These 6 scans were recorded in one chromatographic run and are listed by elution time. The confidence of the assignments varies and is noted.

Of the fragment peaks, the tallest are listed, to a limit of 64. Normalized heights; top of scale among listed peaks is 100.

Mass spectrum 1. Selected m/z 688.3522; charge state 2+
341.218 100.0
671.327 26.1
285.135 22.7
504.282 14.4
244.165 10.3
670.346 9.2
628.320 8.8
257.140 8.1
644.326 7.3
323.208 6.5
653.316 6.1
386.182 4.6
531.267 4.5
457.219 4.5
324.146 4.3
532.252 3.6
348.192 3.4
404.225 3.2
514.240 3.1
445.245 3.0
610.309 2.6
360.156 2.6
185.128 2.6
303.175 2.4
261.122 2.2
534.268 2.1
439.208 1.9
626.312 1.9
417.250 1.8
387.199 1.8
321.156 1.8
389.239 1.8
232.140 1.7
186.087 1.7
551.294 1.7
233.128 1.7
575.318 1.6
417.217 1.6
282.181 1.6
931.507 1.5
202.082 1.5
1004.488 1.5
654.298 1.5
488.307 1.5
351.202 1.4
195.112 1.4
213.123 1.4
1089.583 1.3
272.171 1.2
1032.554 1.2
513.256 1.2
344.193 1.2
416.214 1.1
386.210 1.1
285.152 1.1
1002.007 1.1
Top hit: ANTGTTDGAVVLEK
Confidence: favoured
Measured neutral mass: 1374.690 Da
Annotation:
* 644.33 = y13-NH3 2+
* 389.24 = y3
* 186.09 = b2
* 931.51 = y9
* 488.31 = y4
* 1089.58 = y11
* 1032.55 = y10

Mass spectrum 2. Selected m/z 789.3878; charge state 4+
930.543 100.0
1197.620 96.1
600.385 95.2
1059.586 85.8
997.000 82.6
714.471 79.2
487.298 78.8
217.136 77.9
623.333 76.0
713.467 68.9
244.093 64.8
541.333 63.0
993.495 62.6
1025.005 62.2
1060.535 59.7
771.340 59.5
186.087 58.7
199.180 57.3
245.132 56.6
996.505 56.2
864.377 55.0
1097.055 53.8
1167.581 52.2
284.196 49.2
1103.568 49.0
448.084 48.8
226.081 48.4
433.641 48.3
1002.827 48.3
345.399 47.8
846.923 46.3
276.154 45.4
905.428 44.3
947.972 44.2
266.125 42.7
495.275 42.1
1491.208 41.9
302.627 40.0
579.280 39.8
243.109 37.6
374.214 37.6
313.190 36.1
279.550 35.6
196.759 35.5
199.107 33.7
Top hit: NEAGEYTVVAAGPTTSIREEPYQSDVIEK as its M+1 isotope
Confidence: probable
PTMs: none
Organism: Chlorobaculum tepidum
Measured neutral mass: 3153.522 Da (M+1 peak)
Annotation:
* 997.00 = y17 2+ 13C
* 244.09 = b2
* 1025.01 = y18 2+
* 1060.54 = y19 2+
* 996.51 = y17 2+
* 864.38 = b8
* 226.08 = b2-H2O
* 846.92 = y14 2+
* 276.15 = y2
* 947.97 = y16 2+

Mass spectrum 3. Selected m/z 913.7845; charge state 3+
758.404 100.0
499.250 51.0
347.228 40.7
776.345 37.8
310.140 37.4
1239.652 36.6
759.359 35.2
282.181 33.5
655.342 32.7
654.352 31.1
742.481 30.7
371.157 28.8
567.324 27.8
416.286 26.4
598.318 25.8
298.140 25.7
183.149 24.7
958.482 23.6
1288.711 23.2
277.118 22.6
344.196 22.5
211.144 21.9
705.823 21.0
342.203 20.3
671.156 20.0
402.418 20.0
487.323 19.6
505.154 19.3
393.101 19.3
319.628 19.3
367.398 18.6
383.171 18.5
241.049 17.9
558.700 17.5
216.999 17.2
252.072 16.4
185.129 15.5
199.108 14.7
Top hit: EFIAEGELPDPETAPLAAEPTGDVAAK as its M+1 isotope
Confidence: uncertain
Measured neutral mass: 2738.332 Da (M+1 peak)
Annotation:
* 758.40 = y8
* 776.35 = b7
* 310.14 = int. PDP
* 1239.65 = y13
* 282.18 = int. APL
* 371.16 = int. PTGD
* 298.14 = int. AEP
* 958.48 = y10
* 277.12 = b2

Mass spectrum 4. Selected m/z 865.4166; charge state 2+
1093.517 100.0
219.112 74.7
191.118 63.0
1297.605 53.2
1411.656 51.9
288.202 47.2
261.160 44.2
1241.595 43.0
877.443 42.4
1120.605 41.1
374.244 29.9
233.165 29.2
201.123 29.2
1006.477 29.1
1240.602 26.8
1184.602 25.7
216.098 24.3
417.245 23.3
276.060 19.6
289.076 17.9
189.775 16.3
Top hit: FAVNGFSESLMEELR as its M+1 isotope
Confidence: secure
PTMs: none
Organism: Chlorobaculum tepidum
Measured neutral mass: 1728.819 Da (M+1 peak)
Annotation:
* 1093.52 = y9
* 219.11 = b2
* 191.12 = a2
* 1297.61 = y11
* 1411.66 = y12
* 288.20 = y2
* 877.44 = y7
* 201.12 = int. SL
* 1006.48 = y8
* 417.25 = y3

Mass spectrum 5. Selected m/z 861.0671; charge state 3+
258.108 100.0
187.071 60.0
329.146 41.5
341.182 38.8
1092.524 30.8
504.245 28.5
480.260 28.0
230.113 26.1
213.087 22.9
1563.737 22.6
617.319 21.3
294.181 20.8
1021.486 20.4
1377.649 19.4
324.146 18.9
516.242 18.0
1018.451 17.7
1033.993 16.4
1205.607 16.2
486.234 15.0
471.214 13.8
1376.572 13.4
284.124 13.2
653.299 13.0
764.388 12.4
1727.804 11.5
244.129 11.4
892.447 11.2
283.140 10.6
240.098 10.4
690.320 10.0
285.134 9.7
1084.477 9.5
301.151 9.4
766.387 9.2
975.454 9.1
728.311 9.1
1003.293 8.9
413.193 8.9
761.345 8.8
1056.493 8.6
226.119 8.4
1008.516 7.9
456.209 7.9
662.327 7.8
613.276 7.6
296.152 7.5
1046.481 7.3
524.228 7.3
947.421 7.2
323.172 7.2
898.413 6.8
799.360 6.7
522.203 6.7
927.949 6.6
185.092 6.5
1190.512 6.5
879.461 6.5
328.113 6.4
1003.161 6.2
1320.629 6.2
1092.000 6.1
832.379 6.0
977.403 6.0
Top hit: ADAAADPDKYWGDLAEQFHWFK
Confidence: secure
PTMs: none
Organism: Chlorobaculum tepidum
Measured neutral mass: 2580.179 Da
Annotation:
* 258.11 = b3
* 187.07 = b2
* 329.15 = b4
* 341.18 = int. PDK
* 1092.52 = y8
* 504.25 = int. PDKY
* 480.26 = y3
* 230.11 = a3
* 213.09 = int. DP
* 1563.74 = y12
* 617.32 = y4
* 294.18 = y2
* 1021.49 = y7
* 1377.65 = y11
* 324.15 = int. HW
* 1018.45 = b10
* 1033.99 = y16 2+
* 1205.61 = y9
* 471.21 = int. FHW
* 1376.57 = b13
* 284.12 = int. ADP
* 764.39 = y5
* 244.13 = int. DK
* 892.45 = y6
* 240.10 = b3-H2O
* 690.32 = int. PDKYW
* 285.13 = int. FH
* 301.15 = a4
* 413.19 = int. QFH
* 456.21 = int. DPDK
* 296.15 = int. HW-CO
* 927.95 = y14 2+
* 185.09 = int. DP-CO
* 328.11 = int. DPD
* 1320.63 = y10

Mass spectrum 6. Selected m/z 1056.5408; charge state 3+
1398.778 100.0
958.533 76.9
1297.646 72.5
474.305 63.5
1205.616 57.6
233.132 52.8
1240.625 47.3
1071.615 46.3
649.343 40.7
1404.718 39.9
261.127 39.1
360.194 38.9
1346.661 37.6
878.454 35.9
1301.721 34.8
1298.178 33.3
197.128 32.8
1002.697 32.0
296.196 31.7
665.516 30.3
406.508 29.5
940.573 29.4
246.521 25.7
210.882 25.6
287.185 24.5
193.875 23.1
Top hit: M(ox)IVTINPATGEQLAEYPVMIAGQIDSVLR with a sodium ion in place of a proton (+21.982 Da); the site is not settled
Confidence: uncertain
Measured neutral mass: 3166.601 Da
Annotation:
* 1398.78 = y13
* 958.53 = y9
* 1297.65 = y24 2+
* 474.31 = y4
* 233.13 = a2
* 1240.63 = y23 2+
* 1071.62 = y10
* 1404.72 = y26 2+
* 261.13 = b2
* 360.19 = b3
* 1301.72 = y12
* 197.13 = b2-CH4SO
* 296.20 = b3-CH4SO

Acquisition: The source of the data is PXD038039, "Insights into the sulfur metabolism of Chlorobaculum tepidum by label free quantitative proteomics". This one is from Chlorobaculum tepidum TLS. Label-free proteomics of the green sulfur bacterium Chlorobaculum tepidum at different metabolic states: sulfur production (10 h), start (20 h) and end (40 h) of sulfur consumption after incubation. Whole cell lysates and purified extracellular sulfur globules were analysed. Conditions of this sample: material: whole cell lysate; time: 40 hours post incubation. Digested with trypsin. The fragments were produced by HCD.